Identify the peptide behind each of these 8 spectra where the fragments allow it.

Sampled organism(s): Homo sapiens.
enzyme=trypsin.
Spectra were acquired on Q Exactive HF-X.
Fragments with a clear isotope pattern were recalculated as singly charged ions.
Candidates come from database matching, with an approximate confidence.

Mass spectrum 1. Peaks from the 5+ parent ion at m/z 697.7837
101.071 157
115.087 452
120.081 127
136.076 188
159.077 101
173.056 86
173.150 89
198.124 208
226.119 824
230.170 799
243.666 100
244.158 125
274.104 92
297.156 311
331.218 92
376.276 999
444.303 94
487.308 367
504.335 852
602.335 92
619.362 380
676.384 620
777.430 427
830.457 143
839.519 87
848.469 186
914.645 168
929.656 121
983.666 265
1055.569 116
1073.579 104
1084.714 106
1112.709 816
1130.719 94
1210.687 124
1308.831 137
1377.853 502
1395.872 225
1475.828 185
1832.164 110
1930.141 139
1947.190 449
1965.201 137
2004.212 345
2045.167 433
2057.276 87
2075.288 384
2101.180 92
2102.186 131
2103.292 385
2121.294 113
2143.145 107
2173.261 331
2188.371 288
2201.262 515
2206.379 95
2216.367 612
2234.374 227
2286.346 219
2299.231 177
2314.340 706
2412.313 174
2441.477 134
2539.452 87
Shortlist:
#1 (+229.16)-TLIK(+229.16)S(+79.97)EPVS(+79.97)PK(+229.16)N(+0.98)GVLPQATGDQK(+229.16) - 0.90
Error: +0.5 ppm | Observed mass: 3483.882 Da
Annotation: 376.28 y1; 504.34 y2; 226.12 internal PQ; 1112.71 b6-H3PO4; 230.17 intact tag; 2314.34 b15-H3PO4; 676.38 y4; 2201.26 b14-H3PO4; 2045.17 b12-H3PO4; 777.43 y5; 619.36 y3; 487.31 y2-NH3; 297.16 internal PQA; 983.67 b5-H3PO4; 198.12 internal PQ-CO; 848.47 y6; 1475.83 b9-H3PO4; 2299.23 b14; 2412.31 b15; 914.65 b4; 101.07 immonium Q; 830.46 y6-H2O; 1930.14 b11-H3PO4; 1308.83 b8-H3PO4; 2102.19 b13-H3PO4; 244.16 y2-NH3²⁺; 1210.69 b6; 1055.57 y8-H2O; 2143.15 b12; 1073.58 y8; 159.08 internal TG; 444.30 b2; 602.34 y3-NH3; 274.10 internal TGD; 331.22 b1; 839.52 internal PK(+229.16)N(+0.98)GVL; 2539.45 b17-H3PO4; 173.06 internal N(+0.98)G

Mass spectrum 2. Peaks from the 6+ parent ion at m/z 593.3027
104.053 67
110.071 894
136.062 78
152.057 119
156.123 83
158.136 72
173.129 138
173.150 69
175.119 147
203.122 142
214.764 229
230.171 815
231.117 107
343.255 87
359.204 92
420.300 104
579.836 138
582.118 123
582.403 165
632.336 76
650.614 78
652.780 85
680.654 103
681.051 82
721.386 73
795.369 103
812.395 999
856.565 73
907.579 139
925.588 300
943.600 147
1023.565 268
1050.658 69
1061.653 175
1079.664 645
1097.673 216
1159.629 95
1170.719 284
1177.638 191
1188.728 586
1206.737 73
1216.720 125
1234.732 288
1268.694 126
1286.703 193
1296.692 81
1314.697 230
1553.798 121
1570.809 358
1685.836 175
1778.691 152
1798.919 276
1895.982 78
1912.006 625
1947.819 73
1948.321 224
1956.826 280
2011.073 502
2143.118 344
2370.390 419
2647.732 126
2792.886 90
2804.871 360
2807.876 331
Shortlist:
#1 (+229.16)-IS(+79.97)SK(+229.16)S(+79.97)PGHMVILDQTK(+229.16)GDHC(+57.02)RPSR at M+1 - 0.60
#2 (+229.16)-ISS(+79.97)K(+229.16)S(+79.97)PGHMVILDQTK(+229.16)GDHC(+57.02)RPSR at M+1 - 0.35
Too few site-determining ions to place the modification firmly.
Observed mass: 3553.773 Da (M+1 peak)
Annotation under the best match: 812.40 y6; 110.07 immonium H; 230.17 intact tag; 1912.01 y14; 2011.07 y15; 1570.81 y11; 1798.92 y13; 1023.57 b5-H3PO4; 1314.70 b8-H3PO4; 1177.64 b7-H3PO4; 1685.84 y12; 175.12 y1; 795.37 y6-NH3; 359.20 y3; 343.26 b1; 856.57 b4-H3PO4; 104.05 immonium M

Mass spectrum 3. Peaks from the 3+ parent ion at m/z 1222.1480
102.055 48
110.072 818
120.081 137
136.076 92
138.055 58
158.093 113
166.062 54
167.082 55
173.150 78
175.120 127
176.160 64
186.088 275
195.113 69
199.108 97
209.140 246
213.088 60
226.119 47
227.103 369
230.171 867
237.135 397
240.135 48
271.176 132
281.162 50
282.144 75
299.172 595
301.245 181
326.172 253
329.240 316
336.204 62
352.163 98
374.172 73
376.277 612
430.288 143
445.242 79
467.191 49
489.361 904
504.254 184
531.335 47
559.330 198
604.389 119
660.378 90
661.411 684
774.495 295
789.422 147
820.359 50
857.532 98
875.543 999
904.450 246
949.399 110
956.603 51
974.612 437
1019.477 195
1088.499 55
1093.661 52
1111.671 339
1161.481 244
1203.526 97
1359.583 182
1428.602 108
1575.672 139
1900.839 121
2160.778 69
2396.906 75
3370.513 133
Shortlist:
#1 (+229.16)-VTETEDDS(+79.97)DS(+79.97)DS(+79.97)DDDEDDVHVTIGDIK(+229.16) - 0.95
Error: +0.5 ppm | Observed mass: 3663.422 Da
Annotation: 875.54 y6; 489.36 y2; 230.17 intact tag; 110.07 immonium H; 661.41 y4; 376.28 y1; 974.61 y7; 237.14 internal VH; 1111.67 y8; 329.24 b1; 774.50 y5; 209.14 internal VH-CO; 904.45 b6; 559.33 b3; 1019.48 b7; 301.25 a1; 789.42 b5; 430.29 b2; 604.39 y3; 352.16 internal DVH; 857.53 y6-H2O; 1203.53 b9-H3PO4; 660.38 b4; 336.20 internal VHV; 1088.50 b8-H3PO4; 1093.66 y8-H2O; 956.60 y7-H2O; 467.19 internal DDVH; 102.06 immonium E; 531.34 a3

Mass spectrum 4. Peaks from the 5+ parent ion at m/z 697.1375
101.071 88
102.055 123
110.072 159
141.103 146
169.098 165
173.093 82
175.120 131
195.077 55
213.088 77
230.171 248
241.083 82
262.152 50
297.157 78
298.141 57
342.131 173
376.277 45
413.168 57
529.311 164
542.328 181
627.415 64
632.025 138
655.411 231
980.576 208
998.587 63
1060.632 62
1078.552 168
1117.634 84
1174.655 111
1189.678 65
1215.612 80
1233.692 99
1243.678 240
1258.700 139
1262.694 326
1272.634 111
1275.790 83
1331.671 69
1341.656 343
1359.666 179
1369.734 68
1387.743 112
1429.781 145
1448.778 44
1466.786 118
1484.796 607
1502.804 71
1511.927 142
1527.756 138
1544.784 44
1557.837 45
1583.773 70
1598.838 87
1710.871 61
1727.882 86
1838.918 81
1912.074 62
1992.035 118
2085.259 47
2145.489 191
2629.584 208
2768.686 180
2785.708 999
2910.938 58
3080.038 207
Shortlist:
#1 (+229.16)-RSS(+79.97)LPLDHGSPAQENPES(+79.97)EK(+229.16)SSPAVSR at M+1 - 0.60
#2 (+229.16)-RS(+79.97)SLPLDHGSPAQENPES(+79.97)EK(+229.16)SSPAVSR at M+1 - 0.35
Too few site-determining ions to place the modification firmly.
Observed mass: 3480.651 Da (M+1 peak)
Annotation under the best match: 1484.80 y12-H3PO4; 1341.66 b10-H2O; 230.17 intact tag; 655.41 b4-H3PO4; 980.58 b7-H3PO4; 542.33 b3-H3PO4; 1359.67 b10; 1078.55 b7; 169.10 internal PA; 529.31 y5; 110.07 immonium H; 141.10 internal PA-CO; 1429.78 b12-H3PO4; 1258.70 y10-H3PO4; 1527.76 b12; 175.12 y1; 102.06 immonium E; 1387.74 y11-H3PO4; 1272.63 b9; 1174.66 b9-H3PO4; 101.07 immonium Q; 1598.84 y13-H3PO4; 1727.88 y14-H3PO4; 1117.63 b8-H3PO4; 1215.61 b8; 297.16 internal PAQ; 1331.67 a10; 1189.68 y9; 1060.63 y8; 262.15 y2; 1557.84 b13-H3PO4

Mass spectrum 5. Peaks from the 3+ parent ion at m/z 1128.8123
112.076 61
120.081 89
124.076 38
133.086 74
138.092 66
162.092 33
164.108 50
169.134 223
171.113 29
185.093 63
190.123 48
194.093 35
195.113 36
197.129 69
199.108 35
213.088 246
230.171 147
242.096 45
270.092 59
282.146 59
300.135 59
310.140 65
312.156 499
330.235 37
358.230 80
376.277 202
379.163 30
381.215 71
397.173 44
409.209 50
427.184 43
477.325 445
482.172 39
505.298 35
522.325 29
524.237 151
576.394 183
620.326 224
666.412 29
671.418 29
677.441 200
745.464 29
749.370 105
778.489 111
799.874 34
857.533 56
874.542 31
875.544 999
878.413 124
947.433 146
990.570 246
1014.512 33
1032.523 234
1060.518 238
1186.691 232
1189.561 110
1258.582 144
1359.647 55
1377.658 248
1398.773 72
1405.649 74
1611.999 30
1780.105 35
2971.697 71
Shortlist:
#1 (+229.16)-QFDEES(+79.97)LES(+79.97)FS(+79.97)SMPDPVDPTTVTK(+229.16) - 0.35
#2 (+229.16)-QFDEES(+79.97)LES(+79.97)FSS(+79.97)MPDPVDPTTVTK(+229.16) - 0.35
#3 (+229.16)-QFDEES(+79.97)LESFS(+79.97)S(+79.97)MPDPVDPTTVTK(+229.16) - 0.25
Too few site-determining ions to place the modification firmly.
Observed mass: 3383.415 Da
Annotation under the best match: 875.54 y6; 312.16 internal DPV; 477.33 y2; 213.09 internal PD; 990.57 y7; 1060.52 b7-H3PO4; 1186.69 y9; 620.33 b3; 169.13 internal PV-CO; 376.28 y1; 677.44 y4; 576.39 y3; 524.24 internal PDPVD; 230.17 intact tag; 947.43 b6-H3PO4; 878.41 b5; 778.49 y5; 1189.56 b8-H3PO4; 749.37 b4; 120.08 immonium F; 358.23 b1; 1398.77 y11; 197.13 internal PV; 310.14 internal PDP; 185.09 internal PD-CO; 857.53 y6-H2O; 409.21 internal PDPV; 427.18 internal DPVD; 330.24 a1; 505.30 b2; 199.11 internal PT; 171.11 internal PT-CO

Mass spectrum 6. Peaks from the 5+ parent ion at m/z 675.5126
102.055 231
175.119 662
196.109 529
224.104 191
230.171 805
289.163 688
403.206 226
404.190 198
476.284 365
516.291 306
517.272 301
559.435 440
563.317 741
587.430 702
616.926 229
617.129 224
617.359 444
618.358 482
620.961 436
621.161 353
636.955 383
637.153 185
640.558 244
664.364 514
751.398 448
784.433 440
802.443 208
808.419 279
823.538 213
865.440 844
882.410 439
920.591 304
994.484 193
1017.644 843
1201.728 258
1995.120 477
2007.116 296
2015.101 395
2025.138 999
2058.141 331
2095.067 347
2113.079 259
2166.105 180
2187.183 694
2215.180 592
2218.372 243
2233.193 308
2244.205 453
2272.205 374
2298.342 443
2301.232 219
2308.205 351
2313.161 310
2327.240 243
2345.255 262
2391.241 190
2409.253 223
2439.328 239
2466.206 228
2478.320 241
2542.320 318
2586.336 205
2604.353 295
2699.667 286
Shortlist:
#1 (+229.16)-K(+229.16)PSGGS(+79.97)SRGNS(+79.97)RPGT(+79.97)PSAEGGSTSSTLR - 0.15
#2 (+229.16)-K(+229.16)PSGGSS(+79.97)RGNS(+79.97)RPGT(+79.97)PSAEGGSTSSTLR - 0.15
#3 (+229.16)-K(+229.16)PSGGS(+79.97)S(+79.97)RGNSRPGT(+79.97)PSAEGGSTSSTLR - 0.15
#4 (+229.16)-K(+229.16)PS(+79.97)GGSS(+79.97)RGNS(+79.97)RPGTPSAEGGSTSSTLR - 0.10
Too few site-determining ions to place the modification firmly.
Observed mass: 3372.527 Da
Annotation under the best match: 865.44 y9; 230.17 intact tag; 563.32 y5; 587.43 b1; 175.12 y1; 664.36 y6; 751.40 y7; 559.44 a1; 476.28 y4; 808.42 y8; 102.06 immonium E; 994.48 y10

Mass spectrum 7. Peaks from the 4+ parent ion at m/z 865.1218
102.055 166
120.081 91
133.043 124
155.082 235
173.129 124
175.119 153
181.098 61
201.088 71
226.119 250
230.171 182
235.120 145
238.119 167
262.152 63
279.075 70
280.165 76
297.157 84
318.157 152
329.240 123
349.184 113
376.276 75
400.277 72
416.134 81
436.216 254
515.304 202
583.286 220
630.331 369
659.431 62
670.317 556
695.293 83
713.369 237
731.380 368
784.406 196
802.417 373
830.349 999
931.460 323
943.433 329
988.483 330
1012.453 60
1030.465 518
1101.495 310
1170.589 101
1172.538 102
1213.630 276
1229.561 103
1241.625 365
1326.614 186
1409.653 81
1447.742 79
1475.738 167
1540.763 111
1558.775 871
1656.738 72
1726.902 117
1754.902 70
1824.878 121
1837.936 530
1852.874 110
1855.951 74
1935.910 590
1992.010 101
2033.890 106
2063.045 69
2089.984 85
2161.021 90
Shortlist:
#1 (+229.16)-VADDTAEGLS(+79.97)APHT(+79.97)PVT(+79.97)PGAASLC(+57.02)SFSSSR - 0.95
Error: +0.9 ppm | Observed mass: 3456.458 Da
Annotation: 830.35 y7; 670.32 y6; 1030.47 y9; 802.42 b6; 630.33 b4; 731.38 b5; 1241.63 b11-H3PO4; 988.48 b8; 943.43 y8; 931.46 b7; 1101.50 y10; 436.22 y4; 226.12 internal PGA; 713.37 b5-H2O; 155.08 internal PG; 583.29 y5; 515.30 b3; 784.41 b6-H2O; 1326.61 y13; 230.17 intact tag; 1475.74 b13-H3PO4; 102.06 immonium E; 175.12 y1; 235.12 internal PH; 133.04 immonium C(cam); 329.24 b1; 349.18 y3; 1852.87 b16-H3PO4; 2033.89 b17-H3PO4; 1229.56 y12; 1172.54 y11; 1170.59 b10-H3PO4; 120.08 immonium F; 297.16 internal PGAA; 416.13 internal PHT(+79.97); 1409.65 y14-H3PO4; 1656.74 b14-H3PO4; 400.28 b2; 201.09 internal AE; 279.08 internal T(+79.97)P; 262.15 y2; 1012.45 y9-H2O

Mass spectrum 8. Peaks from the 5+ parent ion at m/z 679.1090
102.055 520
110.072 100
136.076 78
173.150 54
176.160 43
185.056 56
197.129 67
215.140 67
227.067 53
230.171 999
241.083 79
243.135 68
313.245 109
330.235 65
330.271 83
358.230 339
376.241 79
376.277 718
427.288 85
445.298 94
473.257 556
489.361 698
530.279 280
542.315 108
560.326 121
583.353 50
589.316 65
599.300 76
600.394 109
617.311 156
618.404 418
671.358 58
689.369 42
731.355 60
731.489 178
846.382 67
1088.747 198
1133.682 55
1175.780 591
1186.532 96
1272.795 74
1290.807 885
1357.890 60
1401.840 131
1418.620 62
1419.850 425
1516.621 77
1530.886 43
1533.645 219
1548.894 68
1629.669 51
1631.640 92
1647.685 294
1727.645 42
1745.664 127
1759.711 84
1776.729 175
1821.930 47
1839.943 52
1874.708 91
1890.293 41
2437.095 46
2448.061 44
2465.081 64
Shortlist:
#1 (+229.16)-QN(+0.98)GS(+79.97)NDS(+79.97)DRYSDNEEDSK(+229.16)IELK(+229.16) - 0.90
Error: -0.7 ppm | Observed mass: 3390.509 Da
Annotation: 230.17 intact tag; 1290.81 y7; 376.28 y1; 489.36 y2; 1175.78 y6; 473.26 b2; 102.06 immonium E; 1419.85 y8; 618.40 y3; 358.23 b1; 530.28 b3; 1088.75 y5; 731.49 y4; 1401.84 y8-H2O; 1745.66 b13-H3PO4; 560.33 internal DSK(+229.16); 600.39 y3-H2O; 542.32 internal DSK(+229.16)-H2O; 445.30 internal SK(+229.16); 1874.71 b14-H3PO4; 427.29 internal SK(+229.16)-H2O; 136.08 immonium Y; 599.30 b4-H3PO4; 1272.80 y7-H2O; 243.14 internal IE; 1548.89 y9; 215.14 internal IE-CO; 330.24 a1; 1530.89 y9-H2O; 689.37 internal EDSK(+229.16)